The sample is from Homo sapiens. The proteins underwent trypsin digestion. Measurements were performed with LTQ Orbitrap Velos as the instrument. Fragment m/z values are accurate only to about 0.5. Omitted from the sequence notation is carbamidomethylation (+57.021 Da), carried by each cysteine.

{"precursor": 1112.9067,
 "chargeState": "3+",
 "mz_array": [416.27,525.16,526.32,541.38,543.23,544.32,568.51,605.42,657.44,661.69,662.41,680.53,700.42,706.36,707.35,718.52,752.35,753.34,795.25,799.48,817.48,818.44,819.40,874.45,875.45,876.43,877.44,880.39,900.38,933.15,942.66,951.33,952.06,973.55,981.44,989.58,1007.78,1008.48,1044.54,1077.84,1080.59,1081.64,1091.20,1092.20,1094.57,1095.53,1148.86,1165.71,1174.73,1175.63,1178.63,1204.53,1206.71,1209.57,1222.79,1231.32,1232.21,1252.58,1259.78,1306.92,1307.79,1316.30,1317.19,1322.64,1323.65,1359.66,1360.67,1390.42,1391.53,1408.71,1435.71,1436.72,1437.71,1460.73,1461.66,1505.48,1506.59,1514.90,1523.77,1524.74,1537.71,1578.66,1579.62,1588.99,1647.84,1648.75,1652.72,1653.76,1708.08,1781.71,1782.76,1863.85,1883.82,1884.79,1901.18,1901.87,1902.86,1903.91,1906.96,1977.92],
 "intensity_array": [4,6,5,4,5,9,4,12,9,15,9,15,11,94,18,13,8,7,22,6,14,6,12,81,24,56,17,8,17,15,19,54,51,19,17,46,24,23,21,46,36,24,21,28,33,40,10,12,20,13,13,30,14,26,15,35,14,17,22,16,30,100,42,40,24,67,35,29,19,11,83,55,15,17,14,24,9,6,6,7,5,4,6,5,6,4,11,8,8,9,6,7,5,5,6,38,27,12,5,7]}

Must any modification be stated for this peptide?
Yes, the following: a heavy SILAC label on R1 and a heavy SILAC label on R28.

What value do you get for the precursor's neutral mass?
It is 3335.698 Da, since (m/z − 1.00728) × 3 gives that value.

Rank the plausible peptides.
* R[+6.0201]EEFVQWVELLPDTQTPSWLGLPNNAER[+6.0201], probability 0.99

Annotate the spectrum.
706.36 is y(6), 819.40 is y(7), 876.43 is y(8), 1175.63 is y(10), 1359.66 is y(12), 680.53 is y(12)^2, 1460.73 is y(13), 1901.87 is y(17), 951.33 is y(17)^2, 1008.48 is y(18)^2, 1178.63 is y(21)^2, 1523.77 is y(26)^2, 981.44 is b(7), 1080.59 is b(8), 1209.57 is b(9), 605.42 is b(9)^2, 1322.64 is b(10), 1435.71 is b(11), 718.52 is b(11)^2, 1647.84 is b(13), 1977.92 is b(16), 1174.73 is b(19)^2, 1231.32 is b(20)^2, 1259.78 is b(21)^2, 1316.30 is b(22)^2, 1883.82 is y(17)-H2O, 942.66 is y(17)-H2O^2, 1165.71 is b(19)-H2O^2, 1505.48 is b(26)-H2O^2, 795.25 is b(6) or y(14)^2, 989.58 is y(9) or b(16)^2, 707.35 is y(6) iso1, 877.44 is y(8) iso1, 1323.65 is b(10) iso1, 1360.67 is y(12) iso1, 1436.72 is b(11) iso1, 1461.66 is y(13) iso1, 1648.75 is b(13) iso1, 1884.79 is y(17)-H2O iso1, 1902.86 is y(17) iso1

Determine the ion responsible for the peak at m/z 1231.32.
The peak at m/z 1231.32 is assigned to b(20)^2, which represents the first 20 residues (REEFVQWVELLPDTQTPSWL), charge 2+.

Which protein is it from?
Cytoplasmic dynein 1 heavy chain 1 (DYNC1H1, Q14204), residues 4302 to 4329.